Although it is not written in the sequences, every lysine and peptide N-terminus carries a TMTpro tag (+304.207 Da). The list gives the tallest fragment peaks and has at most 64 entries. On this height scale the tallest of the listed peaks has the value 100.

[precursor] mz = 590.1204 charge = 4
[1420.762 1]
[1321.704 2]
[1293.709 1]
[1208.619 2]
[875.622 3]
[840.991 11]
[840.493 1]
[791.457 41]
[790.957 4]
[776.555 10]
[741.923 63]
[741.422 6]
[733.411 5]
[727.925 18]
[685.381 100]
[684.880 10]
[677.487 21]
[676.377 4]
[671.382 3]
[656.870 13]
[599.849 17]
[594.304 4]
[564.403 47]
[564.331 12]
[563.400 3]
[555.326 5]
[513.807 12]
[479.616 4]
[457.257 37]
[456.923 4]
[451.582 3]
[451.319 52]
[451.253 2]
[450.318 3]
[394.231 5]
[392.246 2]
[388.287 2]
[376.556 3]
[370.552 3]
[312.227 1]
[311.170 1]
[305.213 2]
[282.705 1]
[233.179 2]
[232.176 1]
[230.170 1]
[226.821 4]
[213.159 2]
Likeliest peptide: SSDKTANGIVVLIK
Estimated confidence: 99%
Modified residues: only the fixed ones
Molecular formula: C87[13C]21H188N20[15N]6O30
Calculated mass: 2356.4511 Da
Intensity explained: 77%
Bonds covered: 12 of 13
Taxon: Bdellovibrio bacteriovorus
Order not shown by the fragments: S2-D3
Fragment ions:
[1420.762 1] n/a
[1321.704 2] n/a
[1293.709 1] n/a
[1208.619 2] n/a
[875.622 3] y5+
[840.991 11] b11++
[840.493 1] n/a
[791.457 41] b10++
[790.957 4] n/a
[776.555 10] y4+
[741.923 63] b9++
[741.422 6] n/a
[733.411 5] b9-NH3++
[727.925 18] n/a
[685.381 100] b8++
[684.880 10] n/a
[677.487 21] y3+
[676.377 4] b8-H2O++
[671.382 3] n/a
[656.870 13] b7++
[599.849 17] b6++
[594.304 4] b3+
[564.403 47] y2+
[564.331 12] b5++
[563.400 3] n/a
[555.326 5] b5-H2O++
[513.807 12] b4++
[479.616 4] n/a
[457.257 37] n/a
[456.923 4] n/a
[451.582 3] n/a
[451.319 52] y1+
[451.253 2] n/a
[450.318 3] n/a
[394.231 5] n/a
[392.246 2] b1+
[388.287 2] n/a
[376.556 3] n/a
[370.552 3] n/a
[312.227 1] int(IVV)
[311.170 1] n/a
[305.213 2] intact tag
[282.705 1] y2++
[233.179 2] n/a
[232.176 1] n/a
[230.170 1] n/a
[226.821 4] n/a
[213.159 2] int(IV)

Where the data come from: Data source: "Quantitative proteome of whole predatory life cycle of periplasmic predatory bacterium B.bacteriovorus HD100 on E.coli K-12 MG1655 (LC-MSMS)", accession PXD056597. Sample source (organism): Bdellovibrio bacteriovorus HD100. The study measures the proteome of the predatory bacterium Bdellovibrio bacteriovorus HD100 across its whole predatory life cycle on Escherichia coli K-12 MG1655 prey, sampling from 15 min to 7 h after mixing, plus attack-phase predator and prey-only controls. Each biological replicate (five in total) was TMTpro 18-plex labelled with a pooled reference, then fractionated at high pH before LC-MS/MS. The proteins were cleaved with trypsin. Data acquired on Orbitrap Fusion Lumos.